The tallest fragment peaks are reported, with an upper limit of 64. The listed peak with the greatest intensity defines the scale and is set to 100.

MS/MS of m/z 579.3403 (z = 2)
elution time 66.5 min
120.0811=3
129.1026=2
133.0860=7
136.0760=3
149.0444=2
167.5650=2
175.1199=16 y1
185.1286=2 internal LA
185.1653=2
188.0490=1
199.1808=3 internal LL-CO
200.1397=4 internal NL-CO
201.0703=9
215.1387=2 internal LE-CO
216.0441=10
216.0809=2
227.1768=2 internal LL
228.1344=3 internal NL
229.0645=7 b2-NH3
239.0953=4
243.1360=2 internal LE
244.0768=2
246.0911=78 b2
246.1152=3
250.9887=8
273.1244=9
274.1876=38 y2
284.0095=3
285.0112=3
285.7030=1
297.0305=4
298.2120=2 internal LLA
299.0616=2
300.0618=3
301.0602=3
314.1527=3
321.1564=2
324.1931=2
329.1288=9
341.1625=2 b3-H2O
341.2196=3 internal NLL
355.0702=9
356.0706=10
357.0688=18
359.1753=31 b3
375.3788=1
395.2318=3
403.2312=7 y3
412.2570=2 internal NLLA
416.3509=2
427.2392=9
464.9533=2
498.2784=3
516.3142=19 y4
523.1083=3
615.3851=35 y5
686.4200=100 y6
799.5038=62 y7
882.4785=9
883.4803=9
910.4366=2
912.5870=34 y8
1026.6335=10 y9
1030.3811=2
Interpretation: MNLLAVLEVR
Assignment confidence: 99%
Close rivals: none
Modifications: none
Formula: C51H92N14O14S
Precursor error: +1.9 ppm
Cleavages seen: 9 of 9
From protein: Carbohydrate sulfotransferase 15 (CHST15, Q7LFX5)
Protein's organism: Homo sapiens
Order not fixed by the main ion series: none

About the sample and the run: In terms of species, the sample is from Homo sapiens. Ion dissociation was performed by HCD.